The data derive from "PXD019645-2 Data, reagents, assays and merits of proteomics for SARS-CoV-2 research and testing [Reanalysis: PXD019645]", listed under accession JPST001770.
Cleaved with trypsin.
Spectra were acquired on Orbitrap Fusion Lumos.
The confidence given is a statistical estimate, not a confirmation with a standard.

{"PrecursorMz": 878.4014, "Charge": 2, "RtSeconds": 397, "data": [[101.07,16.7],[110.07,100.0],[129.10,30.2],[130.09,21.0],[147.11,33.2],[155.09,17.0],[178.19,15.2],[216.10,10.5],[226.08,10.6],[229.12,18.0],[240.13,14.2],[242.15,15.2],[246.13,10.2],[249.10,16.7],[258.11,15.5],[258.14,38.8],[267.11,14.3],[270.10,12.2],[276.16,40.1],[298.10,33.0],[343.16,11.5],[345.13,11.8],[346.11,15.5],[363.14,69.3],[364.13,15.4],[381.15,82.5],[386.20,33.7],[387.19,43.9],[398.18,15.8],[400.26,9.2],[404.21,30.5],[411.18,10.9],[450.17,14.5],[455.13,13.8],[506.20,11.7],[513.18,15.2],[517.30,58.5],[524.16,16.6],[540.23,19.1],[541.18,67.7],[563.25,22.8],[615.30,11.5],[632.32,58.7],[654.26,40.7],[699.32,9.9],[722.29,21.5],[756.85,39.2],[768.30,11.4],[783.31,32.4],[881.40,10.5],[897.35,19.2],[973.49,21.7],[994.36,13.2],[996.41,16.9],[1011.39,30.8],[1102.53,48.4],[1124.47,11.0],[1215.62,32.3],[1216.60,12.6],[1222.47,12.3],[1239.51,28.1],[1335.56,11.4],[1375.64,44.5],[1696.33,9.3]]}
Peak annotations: y1 +K = 147.11; y2 +E = 276.16; y3 +Q = 404.21; y4 +L = 517.30; y5 +D = 632.32; y8 +NNI = 973.49; y9 +E = 1102.53; y10 +I = 1215.62; y11 +C[Carbamidomethyl] = 1375.64; y12^2+ +H = 756.85; b3 +NEH = 381.15; b4 +C[Carbamidomethyl] = 541.18; b5 +I = 654.26; b6 +E = 783.31; b7 +N = 897.35; b8 +N = 1011.39; b8^2+ = 506.20; b9 +I = 1124.47; b10 +D = 1239.51; y1-H2O = 129.10; y1-NH3 = 130.09; y2-H2O = 258.14; y3-H2O = 386.20; y3-NH3 = 387.19; y5-NH3 = 615.30; b2-H2O = 226.08; b3-H2O = 363.14; b3-NH3 = 364.13; b4-NH3 = 524.16; b8-NH3 = 994.36; b10-NH3 = 1222.47; b11-NH3 = 1335.56; a2 = 216.10; internal-ID = 229.12; internal-LQ = 242.15; internal-EH-H2O = 249.10; internal-QE = 258.11; internal-EH = 267.11; internal-HC[Carbamidomethyl]-CO = 270.10; internal-HC[Carbamidomethyl] = 298.10; internal-NID = 343.16; internal-HC[Carbamidomethyl]I = 411.18; imm. Q = 101.07; imm. H = 110.07
Putative peptide: NEHC[Carbamidomethyl]IENNIDLQEK
Match confidence: 0.99
Chemical formula: C71H114N22O28S; Mass error: -0.6 ppm; Share of listed intensity explained: 82%; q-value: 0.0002; Measured neutral mass: 1754.788 Da